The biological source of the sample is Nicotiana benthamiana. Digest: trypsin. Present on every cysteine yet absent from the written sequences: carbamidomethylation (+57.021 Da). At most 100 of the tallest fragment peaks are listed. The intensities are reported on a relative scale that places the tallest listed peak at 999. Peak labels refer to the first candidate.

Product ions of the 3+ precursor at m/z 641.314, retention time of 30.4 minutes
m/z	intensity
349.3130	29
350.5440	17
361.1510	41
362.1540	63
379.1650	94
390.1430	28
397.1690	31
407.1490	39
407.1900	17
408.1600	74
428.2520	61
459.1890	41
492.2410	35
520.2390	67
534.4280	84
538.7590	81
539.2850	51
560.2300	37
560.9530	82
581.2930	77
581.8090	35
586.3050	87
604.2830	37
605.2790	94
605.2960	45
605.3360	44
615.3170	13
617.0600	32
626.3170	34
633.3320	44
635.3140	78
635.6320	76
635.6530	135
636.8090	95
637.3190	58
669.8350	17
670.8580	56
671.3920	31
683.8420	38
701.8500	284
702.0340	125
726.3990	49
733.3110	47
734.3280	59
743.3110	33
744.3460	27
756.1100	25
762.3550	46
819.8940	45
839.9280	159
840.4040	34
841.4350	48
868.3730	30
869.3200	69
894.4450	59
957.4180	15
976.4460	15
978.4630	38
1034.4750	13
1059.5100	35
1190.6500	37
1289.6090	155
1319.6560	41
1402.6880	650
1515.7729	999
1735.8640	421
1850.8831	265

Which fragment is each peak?
| m/z | ion |
|---|---|
| 407.15 | b4 |
| 428.25 | LEGK internal |
| 492.24 | a5 |
| 520.24 | b5 |
| 538.76 | b10(2+) |
| 586.31 | b11-H2O(2+) |
| 604.28 | y4 |
| 615.32 | b6-H2O |
| 633.33 | b6 |
| 635.31 | p-H2O(3+) |
| 635.63 | p-NH3(3+) |
| 635.65 | p-H2O(3+) isotope |
| 701.85 | y11(2+) |
| 733.31 | y5 |
| 744.35 | b7-H2O |
| 762.36 | b7 |
| 839.93 | y13(2+) |
| 1059.51 | b10-NH3 |
| 1289.61 | y10 |
| 1402.69 | y11 |
| 1515.77 | y12 |
| 1735.86 | y14 |
| 1850.88 | y15 |

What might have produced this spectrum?
ADGYILEGKELEFYM(ox)K
Conf.: almost certain, 99%

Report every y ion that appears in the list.
y4, y5, y10, y11, y12, y13, y14 and y15.

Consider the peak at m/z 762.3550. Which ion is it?
Identity of m/z 762.3550: b7 - the first 7 residues (ADGYILE), charge 1+.

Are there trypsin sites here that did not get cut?
Missed after K9; count 1.